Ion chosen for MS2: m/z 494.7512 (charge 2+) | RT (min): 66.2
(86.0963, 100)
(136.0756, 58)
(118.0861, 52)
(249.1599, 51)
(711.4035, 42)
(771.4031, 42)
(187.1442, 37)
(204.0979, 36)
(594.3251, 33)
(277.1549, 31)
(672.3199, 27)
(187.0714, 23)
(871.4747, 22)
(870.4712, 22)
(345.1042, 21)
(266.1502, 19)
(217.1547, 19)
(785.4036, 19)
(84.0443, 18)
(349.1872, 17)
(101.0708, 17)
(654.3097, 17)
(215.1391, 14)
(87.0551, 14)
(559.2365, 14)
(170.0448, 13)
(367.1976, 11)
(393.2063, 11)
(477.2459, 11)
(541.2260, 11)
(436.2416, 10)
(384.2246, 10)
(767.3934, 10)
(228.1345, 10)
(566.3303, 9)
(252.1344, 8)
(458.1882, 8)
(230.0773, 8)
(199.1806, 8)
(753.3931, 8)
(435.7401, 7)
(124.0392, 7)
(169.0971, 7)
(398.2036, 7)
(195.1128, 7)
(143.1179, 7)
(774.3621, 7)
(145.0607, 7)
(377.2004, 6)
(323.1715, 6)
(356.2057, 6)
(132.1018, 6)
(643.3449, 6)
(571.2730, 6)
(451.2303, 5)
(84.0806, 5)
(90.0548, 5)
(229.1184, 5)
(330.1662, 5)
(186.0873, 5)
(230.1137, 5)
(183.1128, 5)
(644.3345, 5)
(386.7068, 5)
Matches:
- TLDGGDIINA [0.99]
Modifications: none | Calculated mass: 987.4873 Da | Matched intensity: 35% | Residues the ladder does not order: T1-L2, G4-D6
Labelled peaks: 86.0963 is imm. L/I, 87.0551 is imm. N, 90.0548 is y1, 186.0873 is y2-H2O, 187.0714 is y2-NH3, 187.1442 is a2, 204.0979 is y2, 215.1391 is b2, 230.0773 is internal-DGG, 330.1662 is b3, 345.1042 is internal-DGGD, 541.2260 is b6-H2O, 559.2365 is b6, 654.3097 is b7-H2O, 672.3199 is b7, 767.3934 is b8-H2O, 774.3621 is y8, 785.4036 is b8
Probable co-eluting peptide: YLPPATQVV, charge 2, m/z 494.28; its peaks: 118.0861 is y1, 217.1547 is y2, 277.1549 is b2, 643.3449 is b6, 711.4035 is y7, 771.4031 is b7, 870.4712 is b8

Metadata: The sample was taken from Homo sapiens. The peptides were analyzed without enzymatic digestion. For these measurements the instrument was Orbitrap Fusion and fragmentation was done by HCD.